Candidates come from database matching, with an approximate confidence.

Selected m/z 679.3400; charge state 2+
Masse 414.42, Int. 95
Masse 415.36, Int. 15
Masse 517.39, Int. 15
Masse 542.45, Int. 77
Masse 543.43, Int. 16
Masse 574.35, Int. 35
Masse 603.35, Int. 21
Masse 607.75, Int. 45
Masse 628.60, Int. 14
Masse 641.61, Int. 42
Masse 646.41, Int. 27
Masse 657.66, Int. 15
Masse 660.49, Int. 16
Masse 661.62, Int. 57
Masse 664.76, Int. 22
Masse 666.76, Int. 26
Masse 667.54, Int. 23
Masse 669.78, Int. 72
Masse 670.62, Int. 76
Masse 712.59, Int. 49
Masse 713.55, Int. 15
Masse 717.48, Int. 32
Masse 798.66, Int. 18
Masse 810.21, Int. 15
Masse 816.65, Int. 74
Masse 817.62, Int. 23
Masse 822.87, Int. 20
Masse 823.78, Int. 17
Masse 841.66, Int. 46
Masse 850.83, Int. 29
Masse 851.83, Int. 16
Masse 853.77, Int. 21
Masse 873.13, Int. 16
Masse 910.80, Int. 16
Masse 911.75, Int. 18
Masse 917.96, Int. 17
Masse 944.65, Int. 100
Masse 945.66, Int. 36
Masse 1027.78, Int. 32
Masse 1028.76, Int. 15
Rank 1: SGWWEAVQPAAR
Conf.: 90%
Monoisotopic mass: 1356.6575 Da
Error: +5.9 ppm
Matched intensity: 62%
Bond coverage: 7 of 11
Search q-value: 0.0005
Neutral mass: 1356.665 Da
Order not shown by the fragments: S1-G2, P9-R12
Assignments: 944.65 b8 | 414.42 y4 | 542.45 y5 | 670.62 p-H2O++ | 816.65 b7 | 712.59 y7 | 841.66 y8 | 607.75 y10++ | 641.61 y6 | 945.66 b8 13C | 1027.78 y9 | 717.48 b6 | 646.41 b5 | 817.62 b7 13C | 543.43 y5 13C | 415.36 y4 13C | 713.55 y7 13C | 1028.76 y9 13C | 517.39 b4

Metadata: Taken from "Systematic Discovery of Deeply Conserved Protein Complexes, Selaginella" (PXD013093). Species sampled: Selaginella moellendorffii. Experimental condition: run type: fraction series; material: green tissue; extract: native protein extract, size exclusion chromatography; fraction: SEC fraction 26. The digesting enzyme was trypsin. Measured on Orbitrap Fusion Lumos. Fragment masses are of low resolution, good to about 0.5 m/z.